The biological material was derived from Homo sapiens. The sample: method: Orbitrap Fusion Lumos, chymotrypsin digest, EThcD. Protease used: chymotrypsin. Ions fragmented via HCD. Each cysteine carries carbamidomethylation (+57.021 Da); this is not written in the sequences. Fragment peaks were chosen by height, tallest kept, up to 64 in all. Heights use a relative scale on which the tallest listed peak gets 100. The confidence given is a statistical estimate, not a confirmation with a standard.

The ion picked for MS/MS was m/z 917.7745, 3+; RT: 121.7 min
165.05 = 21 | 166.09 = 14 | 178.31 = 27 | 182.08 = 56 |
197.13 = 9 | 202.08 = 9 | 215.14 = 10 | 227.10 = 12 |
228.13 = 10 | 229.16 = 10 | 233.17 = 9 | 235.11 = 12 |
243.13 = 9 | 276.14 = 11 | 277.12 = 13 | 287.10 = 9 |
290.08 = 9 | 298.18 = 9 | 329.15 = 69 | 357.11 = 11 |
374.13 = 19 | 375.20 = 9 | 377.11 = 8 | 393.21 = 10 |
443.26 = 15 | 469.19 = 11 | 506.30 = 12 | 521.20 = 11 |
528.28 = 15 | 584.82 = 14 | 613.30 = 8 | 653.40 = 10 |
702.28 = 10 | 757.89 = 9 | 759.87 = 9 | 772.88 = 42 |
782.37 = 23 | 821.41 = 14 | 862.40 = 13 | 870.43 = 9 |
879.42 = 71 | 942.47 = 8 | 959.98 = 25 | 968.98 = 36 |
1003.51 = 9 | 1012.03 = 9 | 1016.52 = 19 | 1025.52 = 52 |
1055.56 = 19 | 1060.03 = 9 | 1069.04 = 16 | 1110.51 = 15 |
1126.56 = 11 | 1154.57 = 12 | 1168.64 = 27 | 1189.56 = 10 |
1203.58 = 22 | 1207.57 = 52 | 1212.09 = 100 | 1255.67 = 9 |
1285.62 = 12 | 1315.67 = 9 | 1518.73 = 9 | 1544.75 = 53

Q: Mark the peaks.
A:
* 182.08 = y(1)
* 329.15 = y(2)
* 702.28 = y(6)
* 1110.51 = y(10)
* 1207.57 = y(11)
* 443.26 = b(4)
* 653.40 = b(6)
* 942.47 = b(8)
* 1055.56 = b(9)
* 528.28 = b(9)++
* 1168.64 = b(10)
* 584.82 = b(10)++
* 1255.67 = b(11)
* 1544.75 = b(13)
* 772.88 = b(13)++
* 821.41 = b(14)++
* 968.98 = b(17)++
* 1025.52 = b(18)++
* 1069.04 = b(19)++
* 1154.57 = b(21)++
* 1212.09 = b(22)++
* 1285.62 = b(23)++
* 1189.56 = y(11)-H2O
* 227.10 = b(2)-NH3
* 959.98 = b(17)-H2O++
* 1016.52 = b(18)-H2O++
* 1060.03 = b(19)-H2O++
* 1203.58 = b(22)-NH3++
* 197.13 = TI-H2O internal
* 202.08 = SN internal
* 215.14 = TI internal
* 243.13 = EI internal
* 287.10 = NGD internal
* 290.08 = CE internal
* 374.13 = SNGD internal
* 377.11 = SCE internal
* 393.21 = PPPT internal
* 506.30 = PPPTI internal
* 613.30 = PICEI internal

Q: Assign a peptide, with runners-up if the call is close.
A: DKKAPICEIISCEPPPTISNGDFY (0.99)

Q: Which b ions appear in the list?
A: b4, b6, b8, b9, b10, b11, b13, b14, b17, b18, b19, b21, b22 and b23.

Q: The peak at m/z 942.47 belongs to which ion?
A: The ion b(8) accounts for m/z 942.47: the first 8 residues (DKKAPICE), charge 1+.

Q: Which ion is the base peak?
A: mz=1212.09; ion=b(22)++; description=the first 22 residues (DKKAPICEIISCEPPPTISNGD), charge 2+